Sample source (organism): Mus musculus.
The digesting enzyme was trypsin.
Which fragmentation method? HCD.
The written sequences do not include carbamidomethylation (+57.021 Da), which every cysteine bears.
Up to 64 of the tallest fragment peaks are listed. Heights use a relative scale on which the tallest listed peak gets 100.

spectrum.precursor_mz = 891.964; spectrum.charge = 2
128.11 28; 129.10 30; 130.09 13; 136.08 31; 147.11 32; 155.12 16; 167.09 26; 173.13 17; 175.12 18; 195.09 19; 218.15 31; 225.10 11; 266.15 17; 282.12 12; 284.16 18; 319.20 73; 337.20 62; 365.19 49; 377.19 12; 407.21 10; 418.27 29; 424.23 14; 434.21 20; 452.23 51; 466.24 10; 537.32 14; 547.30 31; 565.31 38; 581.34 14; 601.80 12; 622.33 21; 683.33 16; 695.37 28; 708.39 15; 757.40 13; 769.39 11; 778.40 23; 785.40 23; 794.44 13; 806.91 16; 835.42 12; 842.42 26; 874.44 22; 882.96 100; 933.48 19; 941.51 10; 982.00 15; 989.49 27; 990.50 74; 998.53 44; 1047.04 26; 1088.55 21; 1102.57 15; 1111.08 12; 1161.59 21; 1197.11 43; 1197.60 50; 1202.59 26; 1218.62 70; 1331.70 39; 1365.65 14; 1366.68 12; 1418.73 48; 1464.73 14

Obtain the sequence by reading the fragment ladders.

Since the precursor at m/z 891.964 has charge 2+, its neutral mass is 1781.913 Da.

y ions read from the C-terminal end; the starting point is water plus a proton (19.018):
y1 147.11: +128.09 = K
y2 218.15: +71.04 = A
y3 319.20: +101.05 = T
y4 418.27: +99.07 = V
y6 695.37: +277.10 = perhaps N + Y (order unknown)
y7 794.44: +99.07 = V
y8 941.51: +147.07 = F
y9 998.53: +57.02 = G
y10 1161.59: +163.06 = Y
y11 1218.62: +57.03 = G
y12 1331.70: +113.08 = L/I
y13 1418.73: +87.03 = S
Last y ion to MH+: 364.19 = a stretch that the mass alone does not identify

b ladder, read from the N-terminal end, beginning with a proton (1.007):
b? 365.19: +364.18 = a stretch that the mass alone does not identify
b? 452.23: +87.04 = S
b? 565.31: +113.08 = L/I
b? 622.33: +57.02 = G
b? 785.40: +163.07 = Y
b? 842.42: +57.02 = G
b? 989.49: +147.07 = F
b? 1088.55: +99.06 = V
b? 1202.59: +114.04 = N
b? 1365.65: +163.06 = Y
b? 1464.73: +99.08 = V
Delta (MH+ - H2O - last b): 300.18 = a stretch that the mass alone does not identify

These singly charged ions give only part of the sequence: [364.18 Da]SLGYGFVNYVTAK. L = Leu or Ile.

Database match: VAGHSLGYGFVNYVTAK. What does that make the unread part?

364.18: VAGH, 364.186 by calculation
Peptide mass: 1781.910 Da (calculated).

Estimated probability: 0.99
Annotated peaks:
y1-H2O 129.10
y1-NH3 130.09
imm. Y 136.08
y1 147.11
internal GH-CO 167.09
internal GH 195.09
y2 218.15
internal HS 225.10
internal GHS 282.12
y3 319.20
a4 337.20
b4 365.19
y4 418.27
a5 424.23
b5-H2O 434.21
b5 452.23
a6 537.32
b6-H2O 547.30
b6 565.31
b12++ 601.80
b7 622.33
b13++ 683.33
y6 695.37
a8 757.40
y14-H2O++ 769.39
y14++ 778.40
b8 785.40
y7 794.44
y15++ 806.91
b9 842.42
prec-H2O++ 882.96
y8 941.51
b10 989.49
y9 998.53
b11 1088.55
y10 1161.59
b12 1202.59
y11 1218.62
y12 1331.70
b13 1365.65
y13 1418.73
b14 1464.73